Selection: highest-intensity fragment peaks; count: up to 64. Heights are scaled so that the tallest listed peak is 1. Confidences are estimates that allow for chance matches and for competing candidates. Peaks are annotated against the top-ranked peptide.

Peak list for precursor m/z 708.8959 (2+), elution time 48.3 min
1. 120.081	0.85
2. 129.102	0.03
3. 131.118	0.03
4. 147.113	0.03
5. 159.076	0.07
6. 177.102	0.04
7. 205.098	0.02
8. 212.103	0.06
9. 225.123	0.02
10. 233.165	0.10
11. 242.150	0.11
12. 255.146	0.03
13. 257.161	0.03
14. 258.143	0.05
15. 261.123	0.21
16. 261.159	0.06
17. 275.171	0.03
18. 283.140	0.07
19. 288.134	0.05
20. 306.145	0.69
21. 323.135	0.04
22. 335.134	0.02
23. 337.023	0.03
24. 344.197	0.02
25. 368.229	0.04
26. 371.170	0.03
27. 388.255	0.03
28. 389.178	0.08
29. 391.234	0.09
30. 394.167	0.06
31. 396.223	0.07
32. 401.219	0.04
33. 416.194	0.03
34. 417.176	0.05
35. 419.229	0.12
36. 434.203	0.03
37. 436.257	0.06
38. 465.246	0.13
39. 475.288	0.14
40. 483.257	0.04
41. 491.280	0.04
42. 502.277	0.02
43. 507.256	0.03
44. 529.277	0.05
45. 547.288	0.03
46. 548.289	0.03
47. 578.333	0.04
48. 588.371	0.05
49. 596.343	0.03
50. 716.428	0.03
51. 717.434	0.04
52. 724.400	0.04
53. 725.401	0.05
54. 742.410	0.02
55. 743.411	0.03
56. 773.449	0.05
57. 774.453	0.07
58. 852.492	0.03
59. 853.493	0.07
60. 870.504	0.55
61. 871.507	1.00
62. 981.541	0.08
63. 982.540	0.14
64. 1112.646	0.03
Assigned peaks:
- 147.113: y1+ +K
- 275.171: y2+ +Q
- 388.255: y3+ +L
- 475.288: y4+ +S
- 588.371: y5+ +L
- 716.428: y7+ +GA
- 773.449: y8+ +G
- 870.504: y9+ +P
- 159.076: b2+ +TG
- 306.145: b3+ +F
- 419.229: b4+ +L
- 547.288: b5+ +Q
- 129.102: y1-H2O+
- 257.161: y2-H2O+
- 258.143: y2-NH3+
- 852.492: y9-H2O+
- 981.541: y10-NH3+
- 288.134: b3-H2O+
- 401.219: b4-H2O+
- 529.277: b5-H2O+
- 391.234: a4+
- 177.102: internal GF-CO
- 205.098: internal GF
- 212.103: internal PGG
- 233.165: internal FL-CO
- 242.150: internal LQ
- 261.159: internal FL
- 283.140: internal QPG
- 396.223: internal LQPG
- 483.257: internal PGGALS
- 120.081: F immonium
Candidates:
1. TGFLQPGGALSLQK, 0.99
Modified residues: none | Precursor error: -0.0 ppm | Source protein: G protein pathway suppressor 2 (GPS2, Q13227) | Protein's organism: Homo sapiens | Observed mass: 1415.777 Da | Order not fixed by the main ion series: T1-G2, G8-A9

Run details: Origin (species): Homo sapiens. The method of fragmentation was HCD.